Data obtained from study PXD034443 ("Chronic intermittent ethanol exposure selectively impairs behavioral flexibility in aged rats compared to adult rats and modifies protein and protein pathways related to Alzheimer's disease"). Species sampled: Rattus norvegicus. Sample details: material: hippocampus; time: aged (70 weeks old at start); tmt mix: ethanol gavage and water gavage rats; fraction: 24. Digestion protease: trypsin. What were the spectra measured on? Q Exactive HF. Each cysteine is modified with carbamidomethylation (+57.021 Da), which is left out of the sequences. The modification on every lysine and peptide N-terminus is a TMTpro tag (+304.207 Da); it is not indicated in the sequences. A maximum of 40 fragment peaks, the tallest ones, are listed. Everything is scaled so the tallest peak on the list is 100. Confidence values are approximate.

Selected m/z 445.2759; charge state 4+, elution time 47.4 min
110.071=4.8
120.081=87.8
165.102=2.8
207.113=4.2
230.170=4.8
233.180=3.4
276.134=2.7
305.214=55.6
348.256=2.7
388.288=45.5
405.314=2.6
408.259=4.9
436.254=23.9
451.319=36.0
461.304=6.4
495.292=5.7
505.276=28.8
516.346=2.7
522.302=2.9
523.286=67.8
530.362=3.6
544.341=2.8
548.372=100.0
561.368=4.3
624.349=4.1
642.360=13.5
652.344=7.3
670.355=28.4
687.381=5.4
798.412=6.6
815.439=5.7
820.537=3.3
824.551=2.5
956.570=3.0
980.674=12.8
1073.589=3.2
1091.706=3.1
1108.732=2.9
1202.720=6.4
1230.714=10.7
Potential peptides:
* MSFQKPK, 99%
PTMs: only the fixed ones
Calculated mass: 1777.0742 Da
Mass error: +0.2 ppm
Intensity explained: 82%
Backbone bonds with an ion: 6 of 6
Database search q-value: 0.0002
Species: Rattus norvegicus
Precursor neutral mass: 1777.074 Da
Order taken from the database: none
Fragment ions:
110.071=4.8 n/a
120.081=87.8 imm. F
165.102=2.8 n/a
207.113=4.2 n/a
230.170=4.8 n/a
233.180=3.4 n/a
276.134=2.7 int(FQ)
305.214=55.6 whole tag
348.256=2.7 n/a
388.288=45.5 n/a
405.314=2.6 n/a
408.259=4.9 a1
436.254=23.9 b1
451.319=36.0 y1
461.304=6.4 n/a
495.292=5.7 a2
505.276=28.8 b2-H2O
516.346=2.7 n/a
522.302=2.9 n/a
523.286=67.8 b2
530.362=3.6 y2-H2O
544.341=2.8 n/a
548.372=100.0 y2
561.368=4.3 int(QK)
624.349=4.1 n/a
642.360=13.5 a3
652.344=7.3 b3-H2O
670.355=28.4 b3
687.381=5.4 n/a
798.412=6.6 b4
815.439=5.7 n/a
820.537=3.3 n/a
824.551=2.5 n/a
956.570=3.0 n/a
980.674=12.8 y3
1073.589=3.2 n/a
1091.706=3.1 y4-NH3
1108.732=2.9 y4
1202.720=6.4 a5
1230.714=10.7 b5